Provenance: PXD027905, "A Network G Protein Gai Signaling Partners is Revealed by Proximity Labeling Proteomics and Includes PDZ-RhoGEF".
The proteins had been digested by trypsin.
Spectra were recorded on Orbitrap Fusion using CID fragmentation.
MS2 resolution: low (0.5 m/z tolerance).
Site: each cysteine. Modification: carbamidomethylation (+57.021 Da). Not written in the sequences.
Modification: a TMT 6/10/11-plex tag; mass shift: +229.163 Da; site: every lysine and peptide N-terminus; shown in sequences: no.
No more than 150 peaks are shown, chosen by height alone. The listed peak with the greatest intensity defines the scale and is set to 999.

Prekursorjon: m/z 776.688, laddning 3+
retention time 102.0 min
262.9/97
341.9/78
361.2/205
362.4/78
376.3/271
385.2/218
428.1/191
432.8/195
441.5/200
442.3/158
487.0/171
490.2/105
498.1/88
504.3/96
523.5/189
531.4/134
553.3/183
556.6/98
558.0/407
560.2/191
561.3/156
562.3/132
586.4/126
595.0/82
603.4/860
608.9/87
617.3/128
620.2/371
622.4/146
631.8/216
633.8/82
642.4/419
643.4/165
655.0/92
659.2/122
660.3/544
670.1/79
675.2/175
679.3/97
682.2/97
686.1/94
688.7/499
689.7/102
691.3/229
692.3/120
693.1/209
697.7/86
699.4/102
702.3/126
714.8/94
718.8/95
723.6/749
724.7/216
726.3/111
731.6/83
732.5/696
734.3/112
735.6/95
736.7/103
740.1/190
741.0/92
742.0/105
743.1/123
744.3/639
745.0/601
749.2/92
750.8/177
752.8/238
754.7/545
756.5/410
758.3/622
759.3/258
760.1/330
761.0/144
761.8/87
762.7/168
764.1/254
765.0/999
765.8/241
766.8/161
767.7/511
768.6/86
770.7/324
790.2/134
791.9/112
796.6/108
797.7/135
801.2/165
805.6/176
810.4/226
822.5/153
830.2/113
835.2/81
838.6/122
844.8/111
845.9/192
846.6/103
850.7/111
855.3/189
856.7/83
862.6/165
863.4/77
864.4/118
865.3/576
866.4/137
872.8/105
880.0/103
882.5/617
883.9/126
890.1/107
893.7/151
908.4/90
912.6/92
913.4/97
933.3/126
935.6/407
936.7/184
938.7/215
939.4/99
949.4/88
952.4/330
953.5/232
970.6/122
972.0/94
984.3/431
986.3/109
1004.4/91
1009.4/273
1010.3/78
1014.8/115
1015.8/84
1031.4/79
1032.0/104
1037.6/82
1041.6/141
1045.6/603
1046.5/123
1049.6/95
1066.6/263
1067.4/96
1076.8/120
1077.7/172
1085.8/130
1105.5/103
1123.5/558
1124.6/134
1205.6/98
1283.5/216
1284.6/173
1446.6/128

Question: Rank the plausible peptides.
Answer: WHESIYCGGGSSSACVWR
Confidence: secure
Next best: -

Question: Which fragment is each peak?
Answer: 341.9 b3(2+); 361.2 y2; 385.2 b4(2+); 553.3 b2; 603.4 b7(2+); 620.2 y4; 642.4 y12(2+); 660.3 b9(2+); 688.7 b10(2+); 691.3 y5; 692.3 y5 13C; 723.6 y13(2+); 732.5 b11(2+); 770.7 p-H2O(3+); 864.4 b5-H2O; 865.3 y7; 866.4 y7 13C; 882.5 b5; 952.4 y8; 953.5 y8 13C; 984.3 b16(2+); 1009.4 y9; 1010.3 y9 13C; 1045.6 b6; 1046.5 b6 13C; 1077.7 b17(2+); 1123.5 y11; 1124.6 y11 13C; 1205.6 b7; 1283.5 y12; 1284.6 y12 13C; 1446.6 y13

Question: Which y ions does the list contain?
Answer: y2, y4, y5, y7, y8, y9, y11, y12 and y13.